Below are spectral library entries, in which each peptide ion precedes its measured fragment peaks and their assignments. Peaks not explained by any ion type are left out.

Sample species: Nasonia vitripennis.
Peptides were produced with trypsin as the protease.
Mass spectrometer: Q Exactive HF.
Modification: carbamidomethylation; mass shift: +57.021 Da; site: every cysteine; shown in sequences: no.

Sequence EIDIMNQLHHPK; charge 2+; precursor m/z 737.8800
110.07: 45 "imm(H)", 129.10: 80 "y1-18", 130.09: 14 "y1-17", 147.11: 34 "y1",
201.12: 20 "ID-28 internal", 215.14: 41 "a2", 225.12: 19 "b2-18", 226.15: 18 "y2-18",
229.12: 10 "ID internal", 243.13: 9 "b2", 244.17: 100 "y2", 340.15: 32 "b3-18",
358.16: 25 "b3", 381.22: 21 "y3", 502.75: 10 "y8^2", 518.28: 14 "y4",
559.30: 15 "y9^2", 616.81: 22 "y10^2", 716.34: 9 "b6", 728.88: 29 "p-18^2",
873.47: 26 "y7", 1004.51: 38 "y8", 1094.51: 10 "b9", 1231.59: 17 "b10",
1232.62: 25 "y10"
Est. probability: 99%

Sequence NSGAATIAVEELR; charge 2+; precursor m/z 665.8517
101.07: 2 "GA-28 internal", 129.07: 10 "GA internal", 174.09: 30 "a2", 175.12: 15 "y1",
184.07: 10 "b2-18", 185.06: 5 "b2-17", 187.14: 2 "TI-28 internal", 202.08: 69 "b2",
215.14: 3 "TI internal", 216.10: 14 "SGA internal", 241.09: 7 "b3-18", 242.08: 5 "b3-17",
259.10: 50 "b3", 287.14: 5 "SGAA internal", 288.20: 20 "y2", 302.15: 6 "a4",
312.13: 5 "b4-18", 313.11: 14 "b4-17", 330.14: 30 "b4", 383.17: 3 "b5-18",
384.15: 8 "b5-17", 401.18: 9 "b5", 417.24: 9 "y3", 484.21: 11 "b6-18",
502.22: 7 "b6", 546.29: 18 "y4", 597.30: 7 "b7-18", 645.36: 32 "y5",
716.39: 100 "y6", 829.48: 62 "y7", 930.52: 87 "y8", 983.55: 7 "y9-18",
1001.56: 84 "y9", 1072.60: 26 "y10", 1111.60: 2 "y11-18", 1129.62: 50 "y11"
Est. probability: 99%

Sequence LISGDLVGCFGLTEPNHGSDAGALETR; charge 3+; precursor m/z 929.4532
199.18: 66 "a2", 227.18: 25 "b2", 260.09: 21 "SGD internal", 276.17: 18 "y2",
314.21: 6 "b3", 373.17: 27 "ISGD internal", 468.24: 9 "b5-18", 486.26: 23 "b5",
599.34: 8 "b6", 646.35: 6 "y6", 662.82: 15 "y13^2", 698.41: 7 "b7",
717.39: 28 "y7", 777.86: 9 "y15^2", 862.91: 17 "y17^2", 863.42: 21 "y17^2 isotope",
919.44: 8 "y9", 936.45: 14 "y18^2", 976.47: 27 "y10", 1016.46: 15 "y19^2",
1035.96: 7 "y20-18^2", 1044.97: 100 "y20^2", 1086.00: 6 "y21-17^2", 1094.51: 43 "y21^2",
1096.49: 6 "y11-17", 1151.06: 13 "y22^2", 1208.57: 8 "y23^2", 1237.08: 9 "y24^2",
1271.58: 6 "y25-18^2", 1280.58: 40 "y25^2", 1324.63: 58 "y13", 1453.67: 12 "y14",
1554.72: 17 "y15", 1724.81: 5 "y17"
Est. probability: 99%

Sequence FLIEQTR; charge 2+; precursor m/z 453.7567
74.06: 3 "imm(T)", 84.04: 8 "imm(E-18)", 86.10: 100 "imm(L/I)", 101.07: 6 "imm(Q)",
102.06: 9 "imm(E)", 112.09: 2 "imm(R-17)", 120.08: 49 "imm(F)", 158.09: 2 "y1-17",
175.12: 17 "y1", 199.18: 13 "LI-28 internal", 215.14: 6 "IE-28 internal", 227.17: 5 "LI internal",
233.16: 38 "a2", 243.13: 3 "IE internal", 261.16: 14 "b2", 404.23: 6 "y3",
533.27: 18 "y4", 646.35: 31 "y5", 759.44: 3 "y6"
Est. probability: 98%